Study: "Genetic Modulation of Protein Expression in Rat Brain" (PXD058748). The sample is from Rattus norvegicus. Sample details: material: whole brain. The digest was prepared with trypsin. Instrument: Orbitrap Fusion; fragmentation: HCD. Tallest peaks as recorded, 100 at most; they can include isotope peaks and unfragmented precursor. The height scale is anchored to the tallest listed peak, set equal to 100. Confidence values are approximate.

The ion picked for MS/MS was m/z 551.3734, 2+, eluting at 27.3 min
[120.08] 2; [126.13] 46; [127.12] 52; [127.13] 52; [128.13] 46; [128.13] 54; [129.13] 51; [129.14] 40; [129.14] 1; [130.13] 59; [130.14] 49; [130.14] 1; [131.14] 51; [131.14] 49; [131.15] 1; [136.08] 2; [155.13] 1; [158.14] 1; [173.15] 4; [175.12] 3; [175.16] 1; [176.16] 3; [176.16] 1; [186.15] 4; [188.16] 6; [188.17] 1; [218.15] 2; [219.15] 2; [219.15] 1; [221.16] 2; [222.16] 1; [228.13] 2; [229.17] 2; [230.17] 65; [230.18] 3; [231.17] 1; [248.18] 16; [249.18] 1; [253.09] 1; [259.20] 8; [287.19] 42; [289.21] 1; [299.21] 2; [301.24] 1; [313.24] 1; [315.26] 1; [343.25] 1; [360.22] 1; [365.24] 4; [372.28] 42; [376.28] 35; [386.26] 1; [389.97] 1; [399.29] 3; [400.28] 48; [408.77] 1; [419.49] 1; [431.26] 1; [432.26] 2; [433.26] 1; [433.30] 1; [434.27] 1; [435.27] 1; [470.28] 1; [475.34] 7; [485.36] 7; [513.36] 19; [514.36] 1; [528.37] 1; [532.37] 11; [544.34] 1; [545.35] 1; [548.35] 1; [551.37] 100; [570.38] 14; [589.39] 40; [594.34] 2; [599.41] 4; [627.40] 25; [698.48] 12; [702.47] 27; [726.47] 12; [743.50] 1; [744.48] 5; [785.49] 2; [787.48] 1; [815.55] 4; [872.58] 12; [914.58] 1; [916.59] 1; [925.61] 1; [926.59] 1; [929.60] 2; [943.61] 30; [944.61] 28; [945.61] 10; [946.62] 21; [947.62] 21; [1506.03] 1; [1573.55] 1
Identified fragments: 376.28 -> y1, 475.34 -> y2, 532.37 -> y3, 589.39 -> y4, 702.47 -> y5, 815.55 -> y6, 287.19 -> b1, 400.28 -> b2, 513.36 -> b3, 570.38 -> b4, 627.40 -> b5, 726.47 -> b6, 259.20 -> a1, 372.28 -> a2, 485.36 -> a3, 599.41 -> a5, 698.48 -> a6, 551.37 -> parent²⁺, 228.13 -> internal IGG, 230.17 -> intact tag, 126.13 -> reporter ion, 127.12 -> reporter ion, 127.13 -> reporter ion, 128.13 -> reporter ion, 128.13 -> reporter ion, 129.13 -> reporter ion, 129.14 -> reporter ion, 129.14 -> reporter ion, 130.13 -> reporter ion, 130.14 -> reporter ion, 130.14 -> reporter ion, 131.14 -> reporter ion, 131.14 -> reporter ion, 131.15 -> reporter ion, 231.17 -> intact tag 13C, 514.36 -> b3 13C
Assignment: (tmt)-GIIGGVK(tmt) [moderate]; else (tmt)-GLIGGVK(tmt) [very low]